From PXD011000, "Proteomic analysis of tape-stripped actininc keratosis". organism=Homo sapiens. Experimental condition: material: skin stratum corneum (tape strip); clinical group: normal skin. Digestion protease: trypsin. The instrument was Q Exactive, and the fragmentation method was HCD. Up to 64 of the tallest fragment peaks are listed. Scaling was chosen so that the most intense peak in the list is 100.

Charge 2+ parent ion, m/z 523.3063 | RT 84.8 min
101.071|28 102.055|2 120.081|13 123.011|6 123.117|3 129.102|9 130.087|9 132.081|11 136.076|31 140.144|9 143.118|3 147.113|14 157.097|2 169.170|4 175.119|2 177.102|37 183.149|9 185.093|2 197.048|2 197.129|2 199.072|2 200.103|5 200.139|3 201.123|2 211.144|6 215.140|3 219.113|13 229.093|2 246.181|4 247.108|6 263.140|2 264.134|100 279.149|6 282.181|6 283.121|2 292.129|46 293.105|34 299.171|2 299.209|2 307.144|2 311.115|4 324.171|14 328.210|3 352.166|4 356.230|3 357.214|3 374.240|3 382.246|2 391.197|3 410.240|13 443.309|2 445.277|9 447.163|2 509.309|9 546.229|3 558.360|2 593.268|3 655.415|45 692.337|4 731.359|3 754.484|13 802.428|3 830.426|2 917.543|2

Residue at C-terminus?
Lysine (K)

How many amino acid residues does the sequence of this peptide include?
Residues: 9.

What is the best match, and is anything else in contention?
[Carbamidomethyl]-AYVPIAQVK (85%)

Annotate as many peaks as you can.
y1 at 147.11; y2 at 246.18; y3 at 374.24; y4 at 445.28; y5 at 558.36; y6 at 655.42; y6^2 at 328.21; y7 at 754.48; y8 at 917.54; b2 at 292.13; b3 at 391.20; y1-H2O at 129.10; y1-NH3 at 130.09; y3-H2O at 356.23; y3-NH3 at 357.21; a1 at 101.07; a2 at 264.13; int. PI-CO at 183.15; int. VP at 197.13; int. AQ at 200.10; int. PI at 211.14; int. YV at 263.14; int. PIA at 282.18; int. AQV at 299.17; int. PIAQ at 410.24; int. PIAQV at 509.31; immonium Y at 136.08

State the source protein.
Transmembrane glycoprotein NMB (GPNMB, Q14956), residues 219 to 227.

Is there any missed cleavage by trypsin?
None were missed.

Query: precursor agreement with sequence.
With a calculated m/z of 523.3057, the error comes to +1.2 ppm.